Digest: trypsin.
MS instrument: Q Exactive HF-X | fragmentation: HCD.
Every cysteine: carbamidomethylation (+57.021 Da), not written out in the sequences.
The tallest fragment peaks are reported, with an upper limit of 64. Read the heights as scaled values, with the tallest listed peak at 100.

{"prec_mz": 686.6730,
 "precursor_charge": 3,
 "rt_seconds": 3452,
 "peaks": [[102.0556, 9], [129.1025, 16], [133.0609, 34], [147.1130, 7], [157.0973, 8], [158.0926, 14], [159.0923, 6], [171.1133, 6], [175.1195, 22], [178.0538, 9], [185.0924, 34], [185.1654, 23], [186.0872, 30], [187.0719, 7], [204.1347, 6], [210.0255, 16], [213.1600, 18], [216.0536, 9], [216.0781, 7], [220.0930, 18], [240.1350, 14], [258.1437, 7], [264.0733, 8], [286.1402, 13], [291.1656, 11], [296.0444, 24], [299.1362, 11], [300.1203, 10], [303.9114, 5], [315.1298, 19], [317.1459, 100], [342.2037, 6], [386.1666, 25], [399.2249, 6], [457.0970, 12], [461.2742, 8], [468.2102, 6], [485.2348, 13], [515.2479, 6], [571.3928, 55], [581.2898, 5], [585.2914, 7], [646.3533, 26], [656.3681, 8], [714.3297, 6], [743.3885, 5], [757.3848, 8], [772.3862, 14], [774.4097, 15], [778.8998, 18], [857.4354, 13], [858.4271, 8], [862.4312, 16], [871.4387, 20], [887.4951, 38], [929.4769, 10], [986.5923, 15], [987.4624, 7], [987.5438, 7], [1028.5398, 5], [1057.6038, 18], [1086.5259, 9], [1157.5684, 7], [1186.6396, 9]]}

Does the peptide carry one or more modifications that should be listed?
The answer is no.

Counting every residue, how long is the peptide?
Its length is 18 residues.

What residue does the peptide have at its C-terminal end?
That is asparagine (N).

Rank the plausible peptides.
1. IVEKADSWVEKEEPTPSN - 0.99

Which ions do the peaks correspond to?
133.0609  y1 +N
220.0930  y2 +S
317.1459  y3 +P
515.2479  y5 +PT
213.1600  b2 +IV
342.2037  b3 +E
656.3681  b6 +KAD
743.3885  b7 +S
929.4769  b8 +W
1028.5398  b9 +V
1157.5684  b10 +E
772.3862  b13^2 +KEE
871.4387  b15^2 +PT
299.1362  y3-18
300.1203  y3-17
862.4312  b15-18^2
185.1654  a2
286.1402  int(TPS)
102.0556  imm. E
159.0923  imm. W
Looks chimeric with: NAEAVLQGQGLSGK, 2+, precursor 686.36. Ions: y1 147.1130, b2 186.0872, y2 204.1347, y3 291.1656, b3 315.1298, b4 386.1666, y5 461.2742, b5 485.2348, y7 646.3533, y8 774.4097, y9 887.4951, y11 1057.6038, y12 1186.6396